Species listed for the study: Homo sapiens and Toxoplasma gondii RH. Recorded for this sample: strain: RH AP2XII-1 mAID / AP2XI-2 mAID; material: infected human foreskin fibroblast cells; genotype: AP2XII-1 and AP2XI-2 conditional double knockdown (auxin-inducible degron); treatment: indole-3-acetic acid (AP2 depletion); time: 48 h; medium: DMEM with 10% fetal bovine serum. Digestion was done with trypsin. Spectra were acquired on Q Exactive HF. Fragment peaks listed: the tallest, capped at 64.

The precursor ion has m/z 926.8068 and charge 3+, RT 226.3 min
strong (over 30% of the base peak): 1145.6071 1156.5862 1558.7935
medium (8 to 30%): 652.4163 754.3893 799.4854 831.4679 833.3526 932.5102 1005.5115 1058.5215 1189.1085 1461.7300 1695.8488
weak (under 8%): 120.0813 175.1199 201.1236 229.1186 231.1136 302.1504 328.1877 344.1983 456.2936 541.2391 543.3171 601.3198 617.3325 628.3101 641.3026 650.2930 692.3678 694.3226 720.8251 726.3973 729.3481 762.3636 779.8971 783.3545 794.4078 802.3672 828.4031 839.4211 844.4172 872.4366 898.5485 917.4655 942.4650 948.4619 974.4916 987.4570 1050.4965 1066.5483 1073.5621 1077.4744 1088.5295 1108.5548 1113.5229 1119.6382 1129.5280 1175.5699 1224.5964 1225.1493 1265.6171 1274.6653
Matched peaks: {"175.12": "y1", "601.32": "y5", "1005.51": "y8", "1461.73": "y13", "1558.79": "y14", "779.90": "y14++", "1695.85": "y15", "1058.52": "y19++", "1156.59": "y21++", "1265.62": "y23++", "802.37": "y6-NH3", "839.42": "y15-H2O++", "231.11": "b2-H2O", "302.15": "b3-H2O", "201.12": "internal TV", "344.20": "internal FPV", "617.33": "internal PVGYTV", "120.08": "Imm-F"}
Best hit: FTAFPVGYTVHPGTQGLSVW[Dioxidation]SEPLR
Certainty: 40%